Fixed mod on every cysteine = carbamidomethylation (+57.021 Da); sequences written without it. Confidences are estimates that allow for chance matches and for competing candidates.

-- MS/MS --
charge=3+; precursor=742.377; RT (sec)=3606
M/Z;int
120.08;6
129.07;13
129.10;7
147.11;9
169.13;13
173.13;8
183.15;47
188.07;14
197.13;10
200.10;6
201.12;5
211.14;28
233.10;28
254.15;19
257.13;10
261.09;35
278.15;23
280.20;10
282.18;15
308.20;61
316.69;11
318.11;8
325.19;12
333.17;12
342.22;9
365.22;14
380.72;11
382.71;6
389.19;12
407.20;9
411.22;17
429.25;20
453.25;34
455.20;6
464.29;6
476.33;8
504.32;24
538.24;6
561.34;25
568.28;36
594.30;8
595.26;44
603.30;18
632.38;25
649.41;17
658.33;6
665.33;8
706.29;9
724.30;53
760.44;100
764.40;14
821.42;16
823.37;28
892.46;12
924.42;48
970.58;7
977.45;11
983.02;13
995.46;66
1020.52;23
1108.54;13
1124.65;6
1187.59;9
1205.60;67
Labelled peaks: y1 +K (147.11) | y2 +M (278.15) | y3 +E (407.20) | y4 +M (538.24) | y5 +G (595.26) | y6 +E (724.30) | y7 +V (823.37) | y8 +T (924.42) | y9 +A (995.46) | y10 +L (1108.54) | y11 +P (1205.60) | y11++ (603.30) | y19++ (983.02) | b2 +ME (261.09) | b4 +PP (455.20) | b5 +L (568.28) | b6 +P (665.33) | b7 +V (764.40) | b8 +G (821.42) | b9 +A (892.46) | b10 +Q (1020.52) | y1-H2O (129.10) | y3-H2O (389.19) | y6-H2O (706.29) | y9-H2O (977.45) | y11-H2O (1187.59) | y11-H2O++ (594.30) | y12-H2O++ (658.33) | a2 (233.10) | internal GA (129.07) | internal PV-CO (169.13) | internal TV-CO (173.13) | internal PL-CO (183.15) | internal PV (197.13) | internal AQ (200.10) | internal TV (201.12) | internal PL (211.14) | internal PVG (254.15) | internal GAQ (257.13) | internal PLA (282.18) | internal PPL (308.20) | internal EGM (318.11) | internal PVGA (325.19) | internal PVGAQ (453.25) | internal PLPVG (464.29) | internal PPLPV (504.32) | internal PPLPVG (561.34)
ID: MEPPLPVGAQPLATVEGMEMK
Probability: 99%
PTMs: none; Elemental formula: C97H161N23O30S3; Bonds covered: 18 of 20; Protein: Inositol polyphosphate 5-phosphatase OCRL (OCRL, Q01968); Position in protein: 1-21; Taxon: Homo sapiens; Neutral mass: 2224.109 Da; Residues whose order the peaks leave open: M1-E2

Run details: The origin of the sample is Homo sapiens. Protein cleavage by trypsin. Frag. method: HCD.